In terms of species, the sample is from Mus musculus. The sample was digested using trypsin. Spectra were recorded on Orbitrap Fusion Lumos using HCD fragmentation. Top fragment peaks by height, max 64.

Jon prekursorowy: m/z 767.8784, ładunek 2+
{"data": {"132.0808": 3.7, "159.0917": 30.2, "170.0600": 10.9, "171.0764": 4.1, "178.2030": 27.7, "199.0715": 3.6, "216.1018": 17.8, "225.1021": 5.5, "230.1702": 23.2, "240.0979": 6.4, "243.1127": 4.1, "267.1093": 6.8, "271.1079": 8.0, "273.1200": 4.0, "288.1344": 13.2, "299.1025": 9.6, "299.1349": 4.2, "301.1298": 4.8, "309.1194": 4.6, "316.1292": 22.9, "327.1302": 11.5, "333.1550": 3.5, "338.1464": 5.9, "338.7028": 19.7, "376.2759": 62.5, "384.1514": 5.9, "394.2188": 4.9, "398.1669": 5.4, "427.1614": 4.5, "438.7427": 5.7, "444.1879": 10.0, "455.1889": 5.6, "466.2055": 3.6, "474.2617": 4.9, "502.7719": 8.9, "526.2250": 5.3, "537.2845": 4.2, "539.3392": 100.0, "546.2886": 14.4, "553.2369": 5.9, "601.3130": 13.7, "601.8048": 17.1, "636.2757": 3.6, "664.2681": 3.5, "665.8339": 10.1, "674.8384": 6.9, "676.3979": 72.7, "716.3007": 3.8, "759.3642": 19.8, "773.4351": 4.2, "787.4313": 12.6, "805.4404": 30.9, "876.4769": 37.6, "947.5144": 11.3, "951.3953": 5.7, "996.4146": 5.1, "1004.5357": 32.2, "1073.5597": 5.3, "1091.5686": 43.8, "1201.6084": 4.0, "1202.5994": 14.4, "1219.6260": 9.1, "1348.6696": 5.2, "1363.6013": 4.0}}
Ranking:
1) WEQSGAAEHYK(tmt) (confident, 99%)
Modified residues: a TMT 6/10/11-plex tag on K11 | Chemical formula: C66[13C]4H100N17[15N]O21 | Precursor error: +0.5 ppm | Cleavages seen: 10 of 10 | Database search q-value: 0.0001 | From protein: H-2 class I histocompatibility antigen, D-B alpha chain (H2-D1, P01899) | Protein positions: 171-181 | Protein's organism: Mus musculus | Observed mass: 1533.742 Da | Order not shown by the fragments: none
Peak labels: 159.0917 is immonium W; 230.1702 is whole tag; 267.1093 is internal EH; 273.1200 is internal QSG; 288.1344 is a2; 301.1298 is internal HY; 316.1292 is b2; 338.1464 is internal AEH; 376.2759 is y1; 427.1614 is b3-NH3; 438.7427 is y5²⁺; 444.1879 is b3; 474.2617 is y6²⁺; 502.7719 is y7²⁺; 537.2845 is y8-H2O²⁺; 539.3392 is y2; 546.2886 is y8²⁺; 601.3130 is y9-H2O²⁺; 601.8048 is y9-NH3²⁺; 665.8339 is y10-H2O²⁺; 674.8384 is y10²⁺; 676.3979 is y3; 759.3642 is prec-NH3²⁺; 787.4313 is y4-H2O; 805.4404 is y4; 876.4769 is y5; 947.5144 is y6; 996.4146 is b9; 1004.5357 is y7; 1073.5597 is y8-H2O; 1091.5686 is y8; 1201.6084 is y9-H2O; 1202.5994 is y9-NH3; 1219.6260 is y9; 1348.6696 is y10